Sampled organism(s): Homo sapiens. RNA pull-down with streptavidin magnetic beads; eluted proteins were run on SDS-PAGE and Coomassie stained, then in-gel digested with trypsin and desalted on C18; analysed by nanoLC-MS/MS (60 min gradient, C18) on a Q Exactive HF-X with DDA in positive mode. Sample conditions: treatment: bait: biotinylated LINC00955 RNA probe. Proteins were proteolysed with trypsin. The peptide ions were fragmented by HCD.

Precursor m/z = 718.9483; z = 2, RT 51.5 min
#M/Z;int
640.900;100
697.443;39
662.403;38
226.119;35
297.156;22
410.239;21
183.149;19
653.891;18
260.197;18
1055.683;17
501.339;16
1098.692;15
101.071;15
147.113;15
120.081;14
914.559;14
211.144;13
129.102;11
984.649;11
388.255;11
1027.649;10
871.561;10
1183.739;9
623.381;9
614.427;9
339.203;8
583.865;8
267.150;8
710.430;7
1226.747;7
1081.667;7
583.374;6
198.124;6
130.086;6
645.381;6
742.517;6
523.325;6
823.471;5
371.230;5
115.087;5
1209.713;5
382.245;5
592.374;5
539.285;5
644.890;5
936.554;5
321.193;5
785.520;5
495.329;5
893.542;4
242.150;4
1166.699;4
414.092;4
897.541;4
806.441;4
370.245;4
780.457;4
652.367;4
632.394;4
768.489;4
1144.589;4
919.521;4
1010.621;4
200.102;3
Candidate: IPQALEK(carb)ILQLK
Posterior probability: 0.90
Lower-ranked matches: n/a
Formula: C66H117N17O18
Theoretical neutral mass: 1435.8763 Da
Precursor error: +4.0 ppm
Explained intensity: 60%
Protein: Splicing factor 3B subunit 2 (SF3B2, Q13435)
Residues: 269-280
Taxon: Homo sapiens
Matched peaks:
immonium Q: 101.071
y1-H2O: 129.102
y1-NH3: 130.086
y1: 147.113
a2: 183.149
int(PQ-CO): 198.124
int(QA): 200.102
b2: 211.144
int(PQ): 226.119
int(LQ): 242.150
y2: 260.197
int(PQA): 297.156
b3-H2O: 321.193
b3: 339.203
y3-H2O: 370.245
y3-NH3: 371.230
a4: 382.245
y3: 388.255
b4: 410.239
a5: 495.329
y4: 501.339
b5: 523.325
int(PQALE): 539.285
y5: 614.427
b6: 652.367
y11-NH3 2+: 653.891
y11 2+: 662.403
prec-NH3 2+: 710.430
y6: 785.520
b7-NH3: 806.441
b7: 823.471
y7-NH3: 897.541
y7: 914.559
b8-NH3: 919.521
b8: 936.554
y8-NH3: 1010.621
y8: 1027.649
y9-NH3: 1081.667
y9: 1098.692
y10-NH3: 1209.713
y10: 1226.747